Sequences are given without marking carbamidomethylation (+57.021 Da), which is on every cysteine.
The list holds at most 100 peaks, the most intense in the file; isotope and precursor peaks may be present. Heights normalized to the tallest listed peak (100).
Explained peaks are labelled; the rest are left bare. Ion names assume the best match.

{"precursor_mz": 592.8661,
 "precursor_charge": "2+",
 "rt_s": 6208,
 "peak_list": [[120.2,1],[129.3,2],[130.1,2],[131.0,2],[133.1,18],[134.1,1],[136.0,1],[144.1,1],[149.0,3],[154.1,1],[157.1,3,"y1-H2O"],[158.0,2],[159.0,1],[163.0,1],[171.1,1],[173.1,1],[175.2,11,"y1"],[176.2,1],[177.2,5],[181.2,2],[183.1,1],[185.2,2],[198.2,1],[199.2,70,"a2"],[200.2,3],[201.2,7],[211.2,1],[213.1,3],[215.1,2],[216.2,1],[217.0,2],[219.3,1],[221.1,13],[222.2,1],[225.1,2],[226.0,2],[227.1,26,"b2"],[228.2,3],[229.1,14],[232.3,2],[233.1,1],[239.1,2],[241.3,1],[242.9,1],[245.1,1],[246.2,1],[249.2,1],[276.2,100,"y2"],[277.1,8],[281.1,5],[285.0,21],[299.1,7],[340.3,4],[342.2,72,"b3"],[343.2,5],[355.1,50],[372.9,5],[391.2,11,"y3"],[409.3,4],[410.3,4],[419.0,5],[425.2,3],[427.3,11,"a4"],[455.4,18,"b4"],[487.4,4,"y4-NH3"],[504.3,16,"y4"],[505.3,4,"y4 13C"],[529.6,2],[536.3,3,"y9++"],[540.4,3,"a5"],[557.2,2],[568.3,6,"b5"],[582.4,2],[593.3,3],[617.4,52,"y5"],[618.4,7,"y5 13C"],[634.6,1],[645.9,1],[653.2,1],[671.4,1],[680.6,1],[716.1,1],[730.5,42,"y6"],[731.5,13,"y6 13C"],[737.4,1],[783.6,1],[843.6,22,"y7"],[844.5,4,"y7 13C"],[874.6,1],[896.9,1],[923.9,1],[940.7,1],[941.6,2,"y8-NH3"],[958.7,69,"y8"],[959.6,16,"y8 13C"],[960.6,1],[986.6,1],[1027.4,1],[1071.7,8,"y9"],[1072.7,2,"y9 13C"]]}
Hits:
1) LLDLIILDTR (very high)
PTMs: none; Molecular formula: C54H97N13O16; Bond coverage: 9 of 9; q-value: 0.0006; Species: Fusarium oxysporum; Observed mass: 1183.718 Da

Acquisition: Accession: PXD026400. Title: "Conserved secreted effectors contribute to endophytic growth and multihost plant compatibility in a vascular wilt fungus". Material from Fusarium oxysporum f. sp. lycopersici 4287 was analysed. Proteolytic enzyme: trypsin. MS instrument: LTQ Orbitrap Elite. Fragments were measured at unit resolution, so match them within 0.5 m/z.